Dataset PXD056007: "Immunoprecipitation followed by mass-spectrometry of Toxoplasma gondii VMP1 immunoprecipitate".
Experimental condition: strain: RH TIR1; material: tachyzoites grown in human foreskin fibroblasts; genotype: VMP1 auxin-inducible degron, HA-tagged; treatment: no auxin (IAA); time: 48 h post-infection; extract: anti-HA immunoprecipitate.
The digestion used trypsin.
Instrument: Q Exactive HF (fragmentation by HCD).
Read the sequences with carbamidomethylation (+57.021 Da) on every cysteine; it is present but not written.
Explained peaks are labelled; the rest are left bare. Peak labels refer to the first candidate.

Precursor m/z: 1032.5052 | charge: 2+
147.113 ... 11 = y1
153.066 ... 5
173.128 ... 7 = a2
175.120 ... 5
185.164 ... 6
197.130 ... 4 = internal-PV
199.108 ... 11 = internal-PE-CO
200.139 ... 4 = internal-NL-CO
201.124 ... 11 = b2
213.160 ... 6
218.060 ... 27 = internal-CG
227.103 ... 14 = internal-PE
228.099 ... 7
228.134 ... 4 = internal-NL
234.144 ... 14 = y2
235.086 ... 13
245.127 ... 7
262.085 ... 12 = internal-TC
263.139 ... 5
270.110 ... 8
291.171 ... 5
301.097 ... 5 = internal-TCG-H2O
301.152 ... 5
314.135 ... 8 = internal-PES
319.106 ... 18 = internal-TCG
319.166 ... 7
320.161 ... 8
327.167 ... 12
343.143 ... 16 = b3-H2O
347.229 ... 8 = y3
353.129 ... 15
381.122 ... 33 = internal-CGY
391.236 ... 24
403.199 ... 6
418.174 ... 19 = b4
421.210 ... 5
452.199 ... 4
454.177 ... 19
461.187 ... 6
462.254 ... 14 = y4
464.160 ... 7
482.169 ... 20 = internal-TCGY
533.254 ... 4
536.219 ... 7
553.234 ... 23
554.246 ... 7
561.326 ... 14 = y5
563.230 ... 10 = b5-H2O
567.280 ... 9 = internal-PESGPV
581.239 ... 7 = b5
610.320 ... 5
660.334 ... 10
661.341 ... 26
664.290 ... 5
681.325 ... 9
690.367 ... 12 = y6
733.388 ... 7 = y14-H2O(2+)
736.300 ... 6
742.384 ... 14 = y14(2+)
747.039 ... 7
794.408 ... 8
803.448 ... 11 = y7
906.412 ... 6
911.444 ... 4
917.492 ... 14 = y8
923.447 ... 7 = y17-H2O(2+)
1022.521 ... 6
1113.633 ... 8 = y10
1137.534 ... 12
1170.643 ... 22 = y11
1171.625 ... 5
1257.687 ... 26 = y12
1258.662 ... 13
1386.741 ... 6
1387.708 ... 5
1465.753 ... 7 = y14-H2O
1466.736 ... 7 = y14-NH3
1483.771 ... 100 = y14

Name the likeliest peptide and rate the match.
VTCGYPESGPVNLEVDLSK
Posterior probability: 0.99

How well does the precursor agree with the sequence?
The calculated value is m/z 1032.5013, and the resulting error is +3.7 ppm.

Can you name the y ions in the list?
y1, y2, y3, y4, y5, y6, y7, y8, y10, y11, y12 and y14.

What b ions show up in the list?
b2, b4 and b5.

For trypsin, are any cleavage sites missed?
It has none.